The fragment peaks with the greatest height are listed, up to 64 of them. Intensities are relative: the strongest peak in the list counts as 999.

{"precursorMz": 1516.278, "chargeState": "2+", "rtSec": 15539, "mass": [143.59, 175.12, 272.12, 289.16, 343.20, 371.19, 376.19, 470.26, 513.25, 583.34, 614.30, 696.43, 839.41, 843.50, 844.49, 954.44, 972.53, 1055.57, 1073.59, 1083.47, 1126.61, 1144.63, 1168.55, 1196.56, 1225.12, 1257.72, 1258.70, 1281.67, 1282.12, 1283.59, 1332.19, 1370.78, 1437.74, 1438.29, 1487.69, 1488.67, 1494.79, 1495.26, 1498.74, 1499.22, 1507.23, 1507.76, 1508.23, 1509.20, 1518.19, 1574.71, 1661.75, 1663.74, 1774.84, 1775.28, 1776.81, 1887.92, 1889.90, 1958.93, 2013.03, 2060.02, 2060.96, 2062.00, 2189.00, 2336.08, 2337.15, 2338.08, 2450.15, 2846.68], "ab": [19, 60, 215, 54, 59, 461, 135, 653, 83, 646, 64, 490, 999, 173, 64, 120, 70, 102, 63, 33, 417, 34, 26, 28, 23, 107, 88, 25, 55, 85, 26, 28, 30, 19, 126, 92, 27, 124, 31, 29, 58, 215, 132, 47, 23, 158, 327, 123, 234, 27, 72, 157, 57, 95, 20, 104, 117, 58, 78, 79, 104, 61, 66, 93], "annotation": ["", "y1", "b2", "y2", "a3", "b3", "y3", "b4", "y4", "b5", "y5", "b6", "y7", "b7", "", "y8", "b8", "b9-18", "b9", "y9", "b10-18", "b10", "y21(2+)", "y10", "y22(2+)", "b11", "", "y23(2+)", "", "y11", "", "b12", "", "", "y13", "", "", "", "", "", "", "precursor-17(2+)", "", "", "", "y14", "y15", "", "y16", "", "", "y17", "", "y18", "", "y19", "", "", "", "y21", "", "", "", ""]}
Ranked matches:
* (carb)-DLVVLLFETALLSSGFSLEDPQTHSNR, very high
Modified residues: carbamylation on the N-terminus
Residues the ladder does not order: D1-L2, G15-F16, P21-Q22

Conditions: Sampled organism(s): Homo sapiens. The sample: material: cell line; strain: TOV112DR. Proteolytic enzyme: trypsin. Fragment ions were generated by HCD.